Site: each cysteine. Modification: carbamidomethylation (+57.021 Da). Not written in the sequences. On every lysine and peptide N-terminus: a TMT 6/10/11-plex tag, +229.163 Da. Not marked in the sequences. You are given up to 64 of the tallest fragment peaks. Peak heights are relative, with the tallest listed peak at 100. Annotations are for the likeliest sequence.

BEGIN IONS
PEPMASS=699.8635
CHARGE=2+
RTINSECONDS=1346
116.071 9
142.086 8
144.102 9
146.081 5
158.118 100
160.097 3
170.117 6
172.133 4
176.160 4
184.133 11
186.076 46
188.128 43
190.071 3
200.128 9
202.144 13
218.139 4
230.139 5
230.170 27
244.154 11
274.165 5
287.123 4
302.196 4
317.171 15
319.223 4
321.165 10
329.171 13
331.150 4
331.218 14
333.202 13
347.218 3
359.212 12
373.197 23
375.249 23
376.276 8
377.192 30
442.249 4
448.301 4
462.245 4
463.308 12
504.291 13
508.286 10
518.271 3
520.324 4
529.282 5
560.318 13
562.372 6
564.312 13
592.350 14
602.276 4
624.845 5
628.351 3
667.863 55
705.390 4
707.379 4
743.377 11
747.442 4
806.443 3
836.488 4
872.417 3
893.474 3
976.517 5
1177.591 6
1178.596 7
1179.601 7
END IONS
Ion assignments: 376.276 [y1]; 463.308 [y2]; 592.350 [y3]; 707.379 [y4]; 806.443 [y5]; 893.474 [y6]; 359.212 [b1]; 976.517 [y7-CH4SO]; 442.249 [b2-CH4SO]; 529.282 [b3-CH4SO]; 628.351 [b4-CH4SO]; 743.377 [b5-CH4SO]; 872.417 [b6-CH4SO]; 331.218 [a1]; 667.863 [precursor-CH4SO++]; 230.170 [cleaved tag]
Peptide matches:
1. EM[Oxidation]SVDESK (90%)
Mods: oxidation on M2; Chemical formula: C52[13C]8H101N11[15N]2O22S; Calculated monoisotopic mass: 1397.7114 Da; Error: +0.8 ppm; Bond coverage: 7 of 7; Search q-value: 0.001; Protein: Leiomodin-1 (Lmod1, Q8BVA4); Residues: 83-90; Order not fixed by the main ion series: none

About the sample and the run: Sample origin: Mus musculus. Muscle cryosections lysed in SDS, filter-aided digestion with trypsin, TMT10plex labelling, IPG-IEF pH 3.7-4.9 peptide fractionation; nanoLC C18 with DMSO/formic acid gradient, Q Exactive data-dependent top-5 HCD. Conditions of this sample: strain: C57BL/6 background; material: tibialis anterior muscle; health: mixed: healthy and Duchenne muscular dystrophy models; time: 16 weeks of age; multiplexed genotypes: wild type, mdx, mdx52 (3 mice each); fraction: IEF fraction 22. Peptides were produced with trypsin as the protease. Tandem mass spectra were obtained on Q Exactive by means of HCD fragmentation.